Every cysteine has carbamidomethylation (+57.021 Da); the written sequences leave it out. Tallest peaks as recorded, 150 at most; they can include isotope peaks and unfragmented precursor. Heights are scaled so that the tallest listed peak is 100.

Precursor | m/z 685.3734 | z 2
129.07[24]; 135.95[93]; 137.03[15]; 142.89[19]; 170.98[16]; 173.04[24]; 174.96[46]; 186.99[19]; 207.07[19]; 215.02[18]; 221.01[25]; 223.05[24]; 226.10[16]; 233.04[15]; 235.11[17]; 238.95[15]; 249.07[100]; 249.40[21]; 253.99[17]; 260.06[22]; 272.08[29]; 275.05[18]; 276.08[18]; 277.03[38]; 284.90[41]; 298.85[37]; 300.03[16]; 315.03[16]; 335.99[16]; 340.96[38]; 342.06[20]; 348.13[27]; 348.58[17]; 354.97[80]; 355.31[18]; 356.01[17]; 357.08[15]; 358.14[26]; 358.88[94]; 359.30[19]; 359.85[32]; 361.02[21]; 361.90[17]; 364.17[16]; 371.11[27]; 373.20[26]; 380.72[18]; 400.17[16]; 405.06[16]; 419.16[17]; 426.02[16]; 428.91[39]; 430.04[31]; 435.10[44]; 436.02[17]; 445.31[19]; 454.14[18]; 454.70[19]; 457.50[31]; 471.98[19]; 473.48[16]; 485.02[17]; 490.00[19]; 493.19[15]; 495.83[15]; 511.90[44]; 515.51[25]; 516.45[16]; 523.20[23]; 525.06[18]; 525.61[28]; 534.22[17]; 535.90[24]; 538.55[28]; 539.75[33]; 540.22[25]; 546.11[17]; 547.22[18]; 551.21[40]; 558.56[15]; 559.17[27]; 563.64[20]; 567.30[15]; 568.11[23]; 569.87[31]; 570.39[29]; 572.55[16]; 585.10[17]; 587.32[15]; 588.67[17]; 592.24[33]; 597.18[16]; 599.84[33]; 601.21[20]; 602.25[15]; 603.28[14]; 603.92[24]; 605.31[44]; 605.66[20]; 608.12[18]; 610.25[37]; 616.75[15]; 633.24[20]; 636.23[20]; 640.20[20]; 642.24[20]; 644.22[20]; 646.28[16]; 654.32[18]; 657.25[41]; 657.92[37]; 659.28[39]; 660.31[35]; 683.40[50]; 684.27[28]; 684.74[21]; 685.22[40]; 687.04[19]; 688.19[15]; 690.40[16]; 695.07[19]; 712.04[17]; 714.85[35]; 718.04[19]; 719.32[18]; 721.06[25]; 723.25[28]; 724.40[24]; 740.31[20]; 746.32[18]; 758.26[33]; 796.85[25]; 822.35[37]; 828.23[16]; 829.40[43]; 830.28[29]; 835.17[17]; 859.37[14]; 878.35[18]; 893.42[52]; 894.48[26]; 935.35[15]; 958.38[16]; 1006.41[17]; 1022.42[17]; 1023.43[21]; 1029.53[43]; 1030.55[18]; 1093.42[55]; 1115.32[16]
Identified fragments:
275.05 → y2+
523.20 → y4+
610.25 → y5+
723.25 → y6+
822.35 → y7+
893.42 → y8+
1022.42 → y9+
511.90 → y9++
1093.42 → y10+
277.03 → b2+
348.13 → b3+
358.14 → y3-H2O+
249.07 → a2+
135.95 → imm Y
894.48 → y8+ 13C
Rank 1: IYAEAVLSM(ox)TKK
Chance of being right: 0.99
Explained intensity: 16% | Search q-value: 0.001 | Protein match: Putative nickel-containing superoxide dismutase (NISOD) (Tery_0891, Q117N2) | Residues: 43-54 | Species: Trichodesmium erythraeum | Order taken from the database: I1-Y2, M9-T10

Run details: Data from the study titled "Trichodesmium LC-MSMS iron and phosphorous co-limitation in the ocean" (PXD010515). Taxonomy: Trichodesmium erythraeum IMS101. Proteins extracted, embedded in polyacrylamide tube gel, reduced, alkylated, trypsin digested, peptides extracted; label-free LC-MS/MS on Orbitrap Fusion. Conditions of this sample: strain: IMS101. Protease for the digest: trypsin. The peptides were measured on Orbitrap Fusion. Fragment m/z values are accurate only to about 0.5.